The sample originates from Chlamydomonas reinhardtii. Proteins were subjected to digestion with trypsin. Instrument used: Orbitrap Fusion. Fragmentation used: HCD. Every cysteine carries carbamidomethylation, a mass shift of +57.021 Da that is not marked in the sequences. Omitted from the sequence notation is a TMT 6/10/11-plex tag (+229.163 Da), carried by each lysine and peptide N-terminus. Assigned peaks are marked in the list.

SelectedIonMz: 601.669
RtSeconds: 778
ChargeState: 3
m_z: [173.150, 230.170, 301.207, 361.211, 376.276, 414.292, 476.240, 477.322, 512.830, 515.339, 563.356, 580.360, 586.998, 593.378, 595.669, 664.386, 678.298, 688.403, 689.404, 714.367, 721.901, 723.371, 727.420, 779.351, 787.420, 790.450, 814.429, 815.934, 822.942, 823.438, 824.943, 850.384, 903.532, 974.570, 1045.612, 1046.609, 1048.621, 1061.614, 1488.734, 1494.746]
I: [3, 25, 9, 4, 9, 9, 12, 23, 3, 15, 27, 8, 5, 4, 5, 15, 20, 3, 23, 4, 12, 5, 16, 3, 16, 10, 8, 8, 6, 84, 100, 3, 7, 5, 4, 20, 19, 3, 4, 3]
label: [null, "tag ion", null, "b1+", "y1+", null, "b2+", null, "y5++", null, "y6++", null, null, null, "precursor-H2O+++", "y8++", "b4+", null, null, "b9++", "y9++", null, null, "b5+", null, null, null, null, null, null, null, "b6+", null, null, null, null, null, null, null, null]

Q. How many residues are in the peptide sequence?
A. Length: 10 residues.

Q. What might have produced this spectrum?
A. MDSDTAGYKK, secure

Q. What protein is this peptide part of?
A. Elongation factor Tu, chloroplastic (CHLRE_12g498600v5, A0A2K3D3E1), residues 201 to 210 (other genes whose proteins hold it: 2).

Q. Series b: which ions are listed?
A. b1, b2, b4, b5, b6 and b9.

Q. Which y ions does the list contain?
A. y1, y5, y6, y8 and y9.